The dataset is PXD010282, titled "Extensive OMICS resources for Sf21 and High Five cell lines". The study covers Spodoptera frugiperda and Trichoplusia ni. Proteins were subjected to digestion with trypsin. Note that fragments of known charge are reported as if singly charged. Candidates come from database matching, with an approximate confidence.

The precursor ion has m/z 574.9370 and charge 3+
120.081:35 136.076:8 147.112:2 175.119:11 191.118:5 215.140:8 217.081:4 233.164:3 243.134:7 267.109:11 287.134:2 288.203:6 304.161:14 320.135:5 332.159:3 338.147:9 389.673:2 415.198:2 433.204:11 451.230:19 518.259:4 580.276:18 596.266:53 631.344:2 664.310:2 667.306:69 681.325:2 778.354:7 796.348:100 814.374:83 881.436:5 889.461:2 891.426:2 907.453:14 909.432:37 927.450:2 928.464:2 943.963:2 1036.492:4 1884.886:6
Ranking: {"HEAIETDIFAYEER": "near certain"}
Modifications: none; Chemical formula: C76H111N19O27; Bonds covered: 12 of 13; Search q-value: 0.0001; Order not shown by the fragments: H1-E2
Explained peaks: 175.119 y(1); 304.161 y(2); 433.204 y(3); 596.266 y(4); 667.306 y(5); 814.374 y(6); 927.450 y(7); 267.109 b(2); 338.147 b(3); 451.230 b(4); 580.276 b(5); 681.325 b(6); 796.348 b(7); 909.432 b(8); 287.134 y(2)-NH3; 415.198 y(3)-H2O; 320.135 b(3)-H2O; 332.159 b(6)-H2O²⁺; 389.673 b(7)-H2O²⁺; 891.426 b(8)-H2O; 881.436 a(8); 215.140 internal-IE-CO; 217.081 internal-TD; 243.134 internal-IE; 120.081 Imm-F; 136.076 Imm-Y